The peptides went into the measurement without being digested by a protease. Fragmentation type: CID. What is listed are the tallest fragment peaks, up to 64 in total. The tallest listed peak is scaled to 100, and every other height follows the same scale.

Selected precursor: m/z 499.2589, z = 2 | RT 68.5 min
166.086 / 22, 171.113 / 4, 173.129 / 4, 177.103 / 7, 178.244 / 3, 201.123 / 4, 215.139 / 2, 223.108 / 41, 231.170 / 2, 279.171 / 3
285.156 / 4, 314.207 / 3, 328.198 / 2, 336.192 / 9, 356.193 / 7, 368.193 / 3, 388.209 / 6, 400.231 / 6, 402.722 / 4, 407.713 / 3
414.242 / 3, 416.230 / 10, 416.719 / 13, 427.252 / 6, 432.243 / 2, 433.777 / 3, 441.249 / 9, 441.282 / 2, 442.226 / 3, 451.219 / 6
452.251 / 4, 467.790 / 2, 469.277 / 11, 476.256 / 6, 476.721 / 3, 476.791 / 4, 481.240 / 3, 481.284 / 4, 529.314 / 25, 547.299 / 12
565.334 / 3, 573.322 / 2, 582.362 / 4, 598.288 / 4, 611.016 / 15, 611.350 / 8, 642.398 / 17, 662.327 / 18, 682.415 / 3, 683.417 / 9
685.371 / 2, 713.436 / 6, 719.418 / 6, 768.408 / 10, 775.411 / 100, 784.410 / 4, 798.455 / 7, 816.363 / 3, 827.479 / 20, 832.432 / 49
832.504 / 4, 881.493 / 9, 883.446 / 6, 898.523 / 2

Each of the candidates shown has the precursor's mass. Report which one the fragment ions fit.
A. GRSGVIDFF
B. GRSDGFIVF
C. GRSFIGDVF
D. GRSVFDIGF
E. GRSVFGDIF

Best fit: D

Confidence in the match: 0.99
Peak assignments:
* 166.09 = y1
* 223.11 = y2
* 336.19 = y3
* 388.21 = b7(2+)
* 400.23 = b4
* 407.71 = b8-H2O(2+)
* 416.72 = b8(2+)
* 451.22 = y4
* 547.30 = b5
* 598.29 = y5
* 662.33 = b6
* 775.41 = b7
* 832.43 = b8
Probable second peptide in the scan: VANAIIHLF/2 at m/z 499.30, with b2 171.11, y2 279.17, b3 285.16, b4 356.19, y3 416.23, b5 469.28, y4 529.31, b6 582.36, y5 642.40, y6 713.44, b7 719.42, y7 827.48, b8 832.50